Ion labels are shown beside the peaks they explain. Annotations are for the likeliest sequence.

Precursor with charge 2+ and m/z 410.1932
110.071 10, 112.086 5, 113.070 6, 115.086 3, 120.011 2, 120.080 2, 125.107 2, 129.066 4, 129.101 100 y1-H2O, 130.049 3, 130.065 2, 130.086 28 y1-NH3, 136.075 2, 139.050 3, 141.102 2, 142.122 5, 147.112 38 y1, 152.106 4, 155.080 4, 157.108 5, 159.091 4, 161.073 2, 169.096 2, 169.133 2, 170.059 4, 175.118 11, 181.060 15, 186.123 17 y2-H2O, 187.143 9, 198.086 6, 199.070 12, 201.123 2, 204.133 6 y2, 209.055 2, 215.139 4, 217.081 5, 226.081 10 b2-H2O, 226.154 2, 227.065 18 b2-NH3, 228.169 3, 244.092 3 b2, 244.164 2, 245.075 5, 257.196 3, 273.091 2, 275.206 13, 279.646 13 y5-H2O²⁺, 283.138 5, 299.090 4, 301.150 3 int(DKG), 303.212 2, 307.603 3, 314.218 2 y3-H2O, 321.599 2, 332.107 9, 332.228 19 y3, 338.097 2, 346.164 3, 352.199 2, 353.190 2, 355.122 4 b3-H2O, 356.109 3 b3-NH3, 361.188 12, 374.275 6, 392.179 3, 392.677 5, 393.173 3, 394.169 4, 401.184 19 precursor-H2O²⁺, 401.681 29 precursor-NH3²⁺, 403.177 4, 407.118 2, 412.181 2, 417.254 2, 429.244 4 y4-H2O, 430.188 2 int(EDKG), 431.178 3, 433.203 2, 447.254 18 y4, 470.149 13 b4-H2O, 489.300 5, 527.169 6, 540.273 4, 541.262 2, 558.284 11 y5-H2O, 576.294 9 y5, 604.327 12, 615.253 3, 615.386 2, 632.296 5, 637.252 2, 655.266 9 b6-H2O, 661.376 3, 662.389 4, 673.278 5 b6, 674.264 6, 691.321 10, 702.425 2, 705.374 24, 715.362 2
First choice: ENEDKGK - near certain, 98%
Chemical formula: C32H54N10O15
Monoisotopic mass: 818.3770 Da
Error: -6.3 ppm
Cleavages seen: 5 of 6
Organism: Homo sapiens
Precursor neutral mass: 818.372 Da
Residues whose order the peaks leave open: E1-N2

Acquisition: Taxon: Homo sapiens. The study looks for interaction partners that may mediate oncogenesis driven by the FGFR3-TACC3 fusion in lung cancer. FLAG immunoprecipitates from A549 cells expressing FGFR3 or one of two FGFR3-TACC3 fusion variants (FTS, FTL) were analysed by label-free quantitative proteomics. Experimental condition: strain: A549; material: cell lysate immunoprecipitate; extract: anti-FLAG immunoprecipitation. For digestion, trypsin was used. Acquisition details: instrument Orbitrap Exploris 480, fragmentation HCD.